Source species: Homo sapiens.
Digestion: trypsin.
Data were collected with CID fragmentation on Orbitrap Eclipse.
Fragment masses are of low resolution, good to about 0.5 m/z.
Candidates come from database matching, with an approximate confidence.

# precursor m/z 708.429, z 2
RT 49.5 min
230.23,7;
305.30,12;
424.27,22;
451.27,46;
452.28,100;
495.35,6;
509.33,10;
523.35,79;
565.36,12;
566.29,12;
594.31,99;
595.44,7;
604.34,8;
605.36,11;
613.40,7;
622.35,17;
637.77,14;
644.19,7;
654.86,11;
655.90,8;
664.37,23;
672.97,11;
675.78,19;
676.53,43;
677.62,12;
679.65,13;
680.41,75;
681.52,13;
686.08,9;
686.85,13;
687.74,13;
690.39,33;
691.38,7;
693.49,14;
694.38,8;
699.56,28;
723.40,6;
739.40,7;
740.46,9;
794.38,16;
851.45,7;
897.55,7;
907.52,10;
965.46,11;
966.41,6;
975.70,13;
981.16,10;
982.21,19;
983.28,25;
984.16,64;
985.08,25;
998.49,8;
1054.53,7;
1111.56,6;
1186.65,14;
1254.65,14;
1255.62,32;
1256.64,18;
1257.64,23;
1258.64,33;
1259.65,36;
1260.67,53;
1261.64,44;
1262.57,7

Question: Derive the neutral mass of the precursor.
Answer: The neutral mass is 1414.843 Da, from (m/z − 1.00728) × 2.

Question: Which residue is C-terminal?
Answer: Lysine [K].

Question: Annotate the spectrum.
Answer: 451.27 [y1]; 509.33 [b2]; 565.36 [y2]; 594.31 [a3]; 604.34 [b3-18]; 622.35 [b3]; 693.49 [y3]; 694.38 [y3 M+1]; 699.56 [p-18^2]; 723.40 [b4]; 794.38 [y4]; 851.45 [b5]; 907.52 [y5]; 965.46 [b6]; 966.41 [b6 M+1]; 1054.53 [y6]

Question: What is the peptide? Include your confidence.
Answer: (tmtpro)-GFLTQNK(tmtpro), 99%

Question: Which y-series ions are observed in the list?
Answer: y1, y2, y3, y4, y5 and y6.